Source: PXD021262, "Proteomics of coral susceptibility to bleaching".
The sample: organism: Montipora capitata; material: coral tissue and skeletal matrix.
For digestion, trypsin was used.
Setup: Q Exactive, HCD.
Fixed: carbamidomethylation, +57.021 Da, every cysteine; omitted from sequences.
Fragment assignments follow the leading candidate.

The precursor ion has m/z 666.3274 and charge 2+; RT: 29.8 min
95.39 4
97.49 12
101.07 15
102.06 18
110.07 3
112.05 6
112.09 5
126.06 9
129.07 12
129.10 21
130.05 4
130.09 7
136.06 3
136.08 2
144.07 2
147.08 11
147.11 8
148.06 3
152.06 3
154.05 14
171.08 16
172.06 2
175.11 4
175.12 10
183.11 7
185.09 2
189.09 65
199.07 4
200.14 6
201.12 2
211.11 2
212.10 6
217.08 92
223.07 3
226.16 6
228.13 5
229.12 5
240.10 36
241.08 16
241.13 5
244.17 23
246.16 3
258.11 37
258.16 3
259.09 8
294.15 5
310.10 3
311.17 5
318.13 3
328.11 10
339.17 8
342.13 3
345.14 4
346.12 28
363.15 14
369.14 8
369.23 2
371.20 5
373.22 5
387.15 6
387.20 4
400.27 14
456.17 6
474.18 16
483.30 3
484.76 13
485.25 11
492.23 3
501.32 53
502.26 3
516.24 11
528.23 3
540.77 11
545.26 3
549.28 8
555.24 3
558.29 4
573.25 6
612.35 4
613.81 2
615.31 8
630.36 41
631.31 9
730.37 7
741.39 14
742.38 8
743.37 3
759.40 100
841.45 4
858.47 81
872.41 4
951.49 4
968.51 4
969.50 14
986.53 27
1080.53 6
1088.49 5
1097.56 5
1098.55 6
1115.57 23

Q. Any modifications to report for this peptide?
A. No, none.

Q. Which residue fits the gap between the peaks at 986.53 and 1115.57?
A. The peaks are 129.04 apart, matching glutamate (E) with residue mass 129.04.

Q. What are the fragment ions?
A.
- y(1) +K, 147.11
- y(2) +P, 244.17
- y(3) +R, 400.27
- y(4) +T, 501.32
- y(5) +E, 630.36
- y(6) +E, 759.40
- y(7) +V, 858.47
- y(8) +Q, 986.53
- y(9) +E, 1115.57
- y(9)^2+, 558.29
- b(2) +SE, 217.08
- b(3) +E, 346.12
- b(4) +Q, 474.18
- b(5) +V, 573.25
- b(9), 1088.49
- y(1)-H2O, 129.10
- y(1)-NH3, 130.09
- y(2)-H2O, 226.16
- y(4)-H2O, 483.30
- y(5)-H2O, 612.35
- y(6)-H2O, 741.39
- y(6)-NH3, 742.38
- y(6)-H2O^2+, 371.20
- y(7)-NH3, 841.45
- y(8)-H2O, 968.51
- y(8)-NH3, 969.50
- y(8)-H2O^2+, 484.76
- y(8)-NH3^2+, 485.25
- y(9)-H2O, 1097.56
- y(9)-NH3, 1098.55
- y(9)-H2O^2+, 549.28
- y(10)-H2O^2+, 613.81
- b(2)-H2O, 199.07
- b(3)-H2O, 328.11
- b(4)-H2O, 456.17
- b(5)-H2O, 555.24
- a(2), 189.09
- a(3), 318.13
- a(5), 545.26
- internal-QV-CO, 200.14
- internal-VE-CO, 201.12
- internal-VE-H2O, 211.11
- internal-QV, 228.13
- internal-VE, 229.12
- internal-EQ-H2O, 240.10
- internal-EE-H2O, 241.08
- internal-EQ, 258.11
- internal-TR, 258.16
- internal-EE, 259.09
- internal-EEQ-H2O, 369.14
- internal-EEQ, 387.15
- internal-ETR, 387.20
- internal-EETR, 516.24
- Q immonium, 101.07
- E immonium, 102.06
- R-NH3 immonium, 112.09

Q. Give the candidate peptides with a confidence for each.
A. SEEQVEETRPK
Conf.: 0.99

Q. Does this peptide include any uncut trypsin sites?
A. None.